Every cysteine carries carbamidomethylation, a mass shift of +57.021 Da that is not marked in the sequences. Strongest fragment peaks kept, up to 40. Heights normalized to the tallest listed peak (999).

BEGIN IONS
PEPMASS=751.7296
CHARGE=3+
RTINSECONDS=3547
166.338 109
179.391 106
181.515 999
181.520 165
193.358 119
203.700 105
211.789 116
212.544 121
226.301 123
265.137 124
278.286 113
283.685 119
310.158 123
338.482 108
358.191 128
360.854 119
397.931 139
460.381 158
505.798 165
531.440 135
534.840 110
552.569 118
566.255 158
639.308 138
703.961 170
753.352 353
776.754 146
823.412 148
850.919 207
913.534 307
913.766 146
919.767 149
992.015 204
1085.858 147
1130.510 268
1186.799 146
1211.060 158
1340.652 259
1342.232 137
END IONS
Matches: {"GITASIEKIPIDYVNTAYER": 0.90}
Modifications: none; Elemental formula: C101H161N25O33; Error: -0.8 ppm; Share of listed intensity explained: 22%; Bond coverage: 5 of 19; Neutral mass: 2252.167 Da; Residues whose order the peaks leave open: G1-I9, D12-V14, T16-R20
Assigned peaks:
- 505.80: b_10²⁺
- 639.31: y_5
- 753.35: y_6
- 913.53: b_9
- 1130.51: y_9
- 1340.65: y_11

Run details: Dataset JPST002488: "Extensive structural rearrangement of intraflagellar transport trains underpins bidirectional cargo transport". The sample was prepared from Chlamydomonas reinhardtii. Protein cleavage by trypsin. Acquired on Orbitrap Eclipse.